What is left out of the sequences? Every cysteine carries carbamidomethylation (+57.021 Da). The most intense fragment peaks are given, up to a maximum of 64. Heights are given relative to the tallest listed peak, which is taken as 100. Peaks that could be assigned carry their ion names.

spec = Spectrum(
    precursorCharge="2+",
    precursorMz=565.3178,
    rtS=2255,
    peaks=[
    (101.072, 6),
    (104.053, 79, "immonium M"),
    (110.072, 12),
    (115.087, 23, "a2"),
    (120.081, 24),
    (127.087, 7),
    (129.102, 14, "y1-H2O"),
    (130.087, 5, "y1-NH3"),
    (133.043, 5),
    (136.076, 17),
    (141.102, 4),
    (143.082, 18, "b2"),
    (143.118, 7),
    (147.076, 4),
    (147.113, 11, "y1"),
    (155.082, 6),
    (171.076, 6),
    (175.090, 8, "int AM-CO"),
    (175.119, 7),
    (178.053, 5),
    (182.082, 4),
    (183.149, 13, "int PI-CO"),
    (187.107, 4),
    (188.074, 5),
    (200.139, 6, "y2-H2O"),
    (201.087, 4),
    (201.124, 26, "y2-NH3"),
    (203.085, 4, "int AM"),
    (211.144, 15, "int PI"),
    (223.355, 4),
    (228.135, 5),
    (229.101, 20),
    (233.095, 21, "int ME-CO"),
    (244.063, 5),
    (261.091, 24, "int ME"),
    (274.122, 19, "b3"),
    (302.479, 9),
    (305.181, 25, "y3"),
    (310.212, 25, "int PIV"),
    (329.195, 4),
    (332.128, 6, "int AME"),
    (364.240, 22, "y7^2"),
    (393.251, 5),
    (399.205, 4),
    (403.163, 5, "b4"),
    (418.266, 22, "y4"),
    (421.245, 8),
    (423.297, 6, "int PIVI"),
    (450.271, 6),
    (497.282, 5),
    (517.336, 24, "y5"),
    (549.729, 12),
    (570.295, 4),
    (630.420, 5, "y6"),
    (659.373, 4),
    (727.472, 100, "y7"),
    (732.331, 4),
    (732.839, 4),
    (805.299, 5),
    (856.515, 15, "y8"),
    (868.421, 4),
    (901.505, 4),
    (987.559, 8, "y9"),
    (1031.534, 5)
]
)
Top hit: AAMEPIVISAK (prob. 0.99)
Elemental formula: C50H88N12O15S; Calculated mass: 1128.6213 Da; Error: -0.2 ppm; Share of listed intensity explained: 68%; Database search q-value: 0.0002; Protein match: Talin-1 (TLN1, Q9Y490); Residues: 1594-1604; Measured neutral mass: 1128.621 Da; Order not fixed by the main ion series: S9-A10

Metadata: Species: Homo sapiens. enzyme=trypsin. Instrument = Q Exactive.